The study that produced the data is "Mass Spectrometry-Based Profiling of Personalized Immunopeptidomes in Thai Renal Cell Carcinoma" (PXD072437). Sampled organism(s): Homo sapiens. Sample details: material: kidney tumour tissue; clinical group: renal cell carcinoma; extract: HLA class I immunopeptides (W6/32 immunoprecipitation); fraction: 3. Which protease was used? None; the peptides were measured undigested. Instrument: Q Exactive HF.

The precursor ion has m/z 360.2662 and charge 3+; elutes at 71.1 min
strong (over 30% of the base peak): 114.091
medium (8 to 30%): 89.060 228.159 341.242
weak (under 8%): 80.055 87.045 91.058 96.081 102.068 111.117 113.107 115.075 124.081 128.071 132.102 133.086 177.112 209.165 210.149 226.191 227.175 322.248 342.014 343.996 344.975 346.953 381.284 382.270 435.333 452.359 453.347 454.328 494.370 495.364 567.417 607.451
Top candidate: [Acetyl]-LLLLLLLLL
Estimated confidence: 0.20
Alternative assignments: [Acetyl]-LLILILLLL - 0.05; [Acetyl]-LILILLLLL - 0.05; [Acetyl]-LLLLLLLLI - 0.05
The I/L forms fit the peaks equally well.
Measured neutral mass: 1077.777 Da
Ions assigned for the leading candidate: 114.091 y1-H2O; 227.175 y2-H2O; 453.347 y4-H2O; 132.102 y1; 382.270 b3